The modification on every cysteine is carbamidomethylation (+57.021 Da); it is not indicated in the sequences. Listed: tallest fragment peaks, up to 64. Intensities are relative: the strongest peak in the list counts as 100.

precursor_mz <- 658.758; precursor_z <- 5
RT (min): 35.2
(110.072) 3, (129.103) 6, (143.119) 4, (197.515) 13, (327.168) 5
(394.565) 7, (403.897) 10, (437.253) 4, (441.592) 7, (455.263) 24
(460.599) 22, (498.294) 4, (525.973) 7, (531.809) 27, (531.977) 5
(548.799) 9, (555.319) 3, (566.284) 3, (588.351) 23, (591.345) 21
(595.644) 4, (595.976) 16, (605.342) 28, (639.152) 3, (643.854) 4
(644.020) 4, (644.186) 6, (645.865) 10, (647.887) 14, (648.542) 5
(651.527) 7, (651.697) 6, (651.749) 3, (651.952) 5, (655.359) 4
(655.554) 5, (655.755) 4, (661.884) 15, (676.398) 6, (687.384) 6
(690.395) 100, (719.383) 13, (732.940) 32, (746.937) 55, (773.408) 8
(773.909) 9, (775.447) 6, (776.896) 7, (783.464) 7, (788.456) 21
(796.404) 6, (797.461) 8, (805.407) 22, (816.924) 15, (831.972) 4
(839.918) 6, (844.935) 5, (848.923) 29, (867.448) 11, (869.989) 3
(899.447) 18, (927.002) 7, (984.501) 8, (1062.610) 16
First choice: HRVHAQRPNLIGLTSGDM(ox)DLPPREKPPNK (0.90)
Modified residues: oxidation on M18
Chemical formula: C141H233N47O42S
Explained intensity: 73%
Bond coverage: 13 of 28
Source protein: RNA-binding protein 26 (RBM26, Q5T8P6)
Residues: 450-478
Organism: Homo sapiens
Stretches of unproven order: H1-N9, P21-K25, P26-K29
Assignments:
110.07	immonium H
129.10	y(1)-H2O
403.90	b(10)³⁺
437.25	y(4)-H2O
441.59	b(11)³⁺
455.26	y(4)
460.60	b(12)³⁺
498.29	b(13)³⁺
531.81	y(9)²⁺
531.98	b(14)³⁺
548.80	b(9)²⁺
566.28	y(15)³⁺
588.35	y(10)²⁺
605.34	b(10)²⁺
645.87	y(11)²⁺
661.88	b(11)²⁺
687.38	y(12)-CH4SO²⁺
690.40	b(12)²⁺
719.38	y(12)²⁺
746.94	b(13)²⁺
773.41	y(14)-CH4SO²⁺
773.91	y(14)-CH4SO²⁺ M+1
776.90	y(13)²⁺
788.46	b(14)-H2O²⁺
796.40	y(14)-H2O²⁺
797.46	b(14)²⁺
805.41	y(14)²⁺
816.92	y(15)-CH4SO²⁺
831.97	b(15)-H2O²⁺
839.92	y(15)-H2O²⁺
848.92	y(15)²⁺
867.45	y(16)-CH4SO²⁺
899.45	y(16)²⁺
927.00	b(17)²⁺
984.50	y(18)²⁺
1062.61	y(9)

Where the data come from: The sample under study is from Homo sapiens. The sample: strain: HEK293; material: cells; fraction: 11. Digestion was done with trypsin. Fragmentation mode: HCD.